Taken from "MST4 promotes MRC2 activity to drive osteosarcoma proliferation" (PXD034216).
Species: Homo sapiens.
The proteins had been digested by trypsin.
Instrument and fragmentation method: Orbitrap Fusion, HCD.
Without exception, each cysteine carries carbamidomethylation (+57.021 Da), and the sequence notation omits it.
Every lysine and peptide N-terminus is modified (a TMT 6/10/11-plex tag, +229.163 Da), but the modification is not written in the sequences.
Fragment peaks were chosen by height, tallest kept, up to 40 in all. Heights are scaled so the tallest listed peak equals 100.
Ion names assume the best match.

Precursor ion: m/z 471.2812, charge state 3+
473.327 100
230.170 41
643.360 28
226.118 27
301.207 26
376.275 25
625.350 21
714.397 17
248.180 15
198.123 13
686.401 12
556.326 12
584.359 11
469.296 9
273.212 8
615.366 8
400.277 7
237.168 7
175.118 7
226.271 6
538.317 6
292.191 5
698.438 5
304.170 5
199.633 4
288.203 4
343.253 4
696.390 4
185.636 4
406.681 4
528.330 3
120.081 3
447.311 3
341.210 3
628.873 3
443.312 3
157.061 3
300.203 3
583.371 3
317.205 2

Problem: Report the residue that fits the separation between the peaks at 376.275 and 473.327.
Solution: The gap is 97.052, which matches proline (P), residue mass 97.053.

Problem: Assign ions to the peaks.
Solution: y1 +K 376.275, y2 +P 473.327, y2++ 237.168, y4 +PQ 698.438, b1 +A 301.207, b3 +PA 469.296, b4 +S 556.326, b5 +S 643.360, b6 +A 714.397, y3-H2O 583.371, y3-NH3 584.359, y4-NH3++ 341.210, b4-H2O 538.317, b5-H2O 625.350, b6-H2O 696.390, a1 273.212, a4 528.330, a5 615.366, a6 686.401, internal PQ-CO 198.123, internal PQ 226.118, intact tag 230.170

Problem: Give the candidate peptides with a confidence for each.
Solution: APASSAPQPK (confident)

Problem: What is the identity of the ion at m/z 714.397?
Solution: The annotation at m/z 714.397 is b6, which stands for the first 6 residues (APASSA), charge 1+.

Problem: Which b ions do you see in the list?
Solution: b1, b3, b4, b5 and b6.

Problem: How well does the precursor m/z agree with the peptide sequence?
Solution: theoretical_mz=471.2818; error=-1.3 ppm.

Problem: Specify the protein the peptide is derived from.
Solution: Leucine-rich repeat-containing protein 41 (LRRC41, Q15345), residues 377 to 386.